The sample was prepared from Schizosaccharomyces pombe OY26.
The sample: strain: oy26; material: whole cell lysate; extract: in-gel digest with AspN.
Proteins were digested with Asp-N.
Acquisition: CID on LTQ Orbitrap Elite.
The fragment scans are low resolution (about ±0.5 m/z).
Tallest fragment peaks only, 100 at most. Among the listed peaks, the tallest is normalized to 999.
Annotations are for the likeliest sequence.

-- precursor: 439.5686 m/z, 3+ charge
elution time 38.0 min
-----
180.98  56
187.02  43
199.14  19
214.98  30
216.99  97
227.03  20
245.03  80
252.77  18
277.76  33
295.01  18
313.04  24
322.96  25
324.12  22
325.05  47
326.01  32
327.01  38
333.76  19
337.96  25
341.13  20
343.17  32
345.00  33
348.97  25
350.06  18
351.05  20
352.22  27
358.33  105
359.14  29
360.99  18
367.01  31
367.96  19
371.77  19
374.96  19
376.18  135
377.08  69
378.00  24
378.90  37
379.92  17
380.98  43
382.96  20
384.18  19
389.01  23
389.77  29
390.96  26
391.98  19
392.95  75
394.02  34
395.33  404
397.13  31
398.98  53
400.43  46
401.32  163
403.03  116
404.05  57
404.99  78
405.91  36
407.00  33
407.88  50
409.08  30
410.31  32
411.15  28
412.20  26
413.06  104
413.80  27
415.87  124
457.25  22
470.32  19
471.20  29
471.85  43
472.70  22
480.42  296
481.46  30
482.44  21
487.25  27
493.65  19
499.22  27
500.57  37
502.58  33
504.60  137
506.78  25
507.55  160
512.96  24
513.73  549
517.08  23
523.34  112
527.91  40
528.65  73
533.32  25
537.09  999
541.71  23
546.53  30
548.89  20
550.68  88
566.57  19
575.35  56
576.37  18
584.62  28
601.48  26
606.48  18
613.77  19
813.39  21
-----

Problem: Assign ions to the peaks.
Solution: 216.99 a2, 245.03 b2, 376.18 y3, 395.33 y10-H2O(3+), 401.32 y10(3+), 415.87 y7(2+), 480.42 y8(2+), 504.60 y4, 537.09 y9(2+), 575.35 y5, 576.37 y5 iso1, 813.39 b7

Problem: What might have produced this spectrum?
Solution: DELERVAKSNR, 99%

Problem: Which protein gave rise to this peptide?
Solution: Small ribosomal subunit protein uS7A (rps5, O14277), residues 193 to 203; the same sequence is also encoded elsewhere (other genes: 1).

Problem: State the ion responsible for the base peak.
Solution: The ion y9(2+) accounts for m/z 537.09: the last 9 residues (LERVAKSNR), charge 2+.

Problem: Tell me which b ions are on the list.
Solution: b2 and b7.